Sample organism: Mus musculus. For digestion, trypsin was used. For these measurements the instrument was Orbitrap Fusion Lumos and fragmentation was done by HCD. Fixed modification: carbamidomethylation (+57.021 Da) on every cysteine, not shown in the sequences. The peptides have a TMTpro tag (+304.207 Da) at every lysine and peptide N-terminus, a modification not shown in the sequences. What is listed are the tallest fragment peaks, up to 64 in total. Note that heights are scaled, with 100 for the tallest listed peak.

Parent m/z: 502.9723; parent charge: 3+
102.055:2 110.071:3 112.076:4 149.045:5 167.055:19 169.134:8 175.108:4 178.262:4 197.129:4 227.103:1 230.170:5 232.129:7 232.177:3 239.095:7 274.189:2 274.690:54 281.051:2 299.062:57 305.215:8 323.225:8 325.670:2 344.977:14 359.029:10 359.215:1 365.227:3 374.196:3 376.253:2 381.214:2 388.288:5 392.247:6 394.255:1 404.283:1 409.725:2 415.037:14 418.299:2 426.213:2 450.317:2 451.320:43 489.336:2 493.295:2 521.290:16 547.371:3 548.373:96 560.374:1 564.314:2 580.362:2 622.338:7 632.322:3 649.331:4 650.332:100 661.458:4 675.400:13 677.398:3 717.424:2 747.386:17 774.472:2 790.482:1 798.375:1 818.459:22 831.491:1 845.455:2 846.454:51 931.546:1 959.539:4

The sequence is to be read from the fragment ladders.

The precursor at m/z 502.9723 with charge 3+ has a neutral mass of 1505.895 Da.

y-ion ladder, read starting at the C-terminus, from H2O plus a proton (19.018):
y1 451.320: +432.302 = K(+304.21)
y2 548.373: +97.053 = P
y3 661.458: +113.085 = L/I
Intact peptide (MH+) less the final y ion: 845.44 = residues left unassigned

The b ions, taken from the N-terminus, build up from a proton (1.007):
b1 392.247: +391.240 = S with the terminal +304.21
b2 521.290: +129.043 = E
b3 650.332: +129.042 = E
b4 747.386: +97.054 = P
b5 846.454: +99.068 = V
b6 959.539: +113.085 = L/I
MH+ - H2O - last b ion: 529.35 = tentatively K(+304.21) + P, order unknown

Peptide match SEEPVIPK; calc. mass 1505.895 Da. The steps do not tell L from I, so the letters chosen there are not shown by the ladders.

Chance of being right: 99%
Ions assigned: 451.32 -> y1; 548.37 -> y2; 274.69 -> y2^2+; 661.46 -> y3; 392.25 -> b1; 521.29 -> b2; 650.33 -> b3; 747.39 -> b4; 846.45 -> b5; 959.54 -> b6; 632.32 -> b3-H2O; 493.30 -> a2; 622.34 -> a3; 818.46 -> a5; 931.55 -> a6; 169.13 -> int PV-CO; 197.13 -> int PV; 227.10 -> int EP; 102.06 -> immonium E; 305.22 -> intact tag